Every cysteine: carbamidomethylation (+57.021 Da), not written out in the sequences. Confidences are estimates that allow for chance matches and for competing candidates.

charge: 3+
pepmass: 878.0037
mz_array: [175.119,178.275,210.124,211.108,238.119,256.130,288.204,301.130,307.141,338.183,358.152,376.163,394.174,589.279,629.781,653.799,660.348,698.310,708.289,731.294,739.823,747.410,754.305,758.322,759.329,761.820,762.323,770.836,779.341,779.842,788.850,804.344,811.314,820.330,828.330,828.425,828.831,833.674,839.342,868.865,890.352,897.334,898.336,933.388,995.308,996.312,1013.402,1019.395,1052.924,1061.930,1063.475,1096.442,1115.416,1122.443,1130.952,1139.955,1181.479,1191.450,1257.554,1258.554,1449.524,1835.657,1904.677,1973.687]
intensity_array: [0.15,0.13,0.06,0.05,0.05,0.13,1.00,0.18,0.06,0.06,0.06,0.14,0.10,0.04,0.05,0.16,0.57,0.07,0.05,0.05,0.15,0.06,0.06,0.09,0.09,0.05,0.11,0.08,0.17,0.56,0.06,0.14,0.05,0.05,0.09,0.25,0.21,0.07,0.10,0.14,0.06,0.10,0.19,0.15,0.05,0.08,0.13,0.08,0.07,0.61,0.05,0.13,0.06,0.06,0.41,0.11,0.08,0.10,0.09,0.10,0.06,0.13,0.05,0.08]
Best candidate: GPTSS(+79.97)PCEEEGDEGEEDRTSDLR
How sure: high
Modifications: phosphorylation on S5 | Calculated monoisotopic mass: 2630.9916 Da | Error: -0.9 ppm
Assignments: 175.119 y1, 288.204 y2, 747.410 y6, 589.279 y10(2+), 653.799 y11(2+), 739.823 y13(2+), 804.344 y14(2+), 868.865 y15(2+), 933.388 y16(2+), 1013.402 y17(2+), 1061.930 y18(2+), 256.130 b3, 1052.924 y18-H2O(2+), 1096.442 y19-H3PO4(2+), 1139.955 y20-H3PO4(2+), 238.119 b3-H2O

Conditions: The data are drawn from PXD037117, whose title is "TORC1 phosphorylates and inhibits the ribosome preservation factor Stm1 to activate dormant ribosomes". The study covers Saccharomyces cerevisiae and Homo sapiens. Sample conditions: extract: phosphopeptides (Fe(III)-IMAC enrichment). What were the spectra measured on? Orbitrap Fusion Lumos.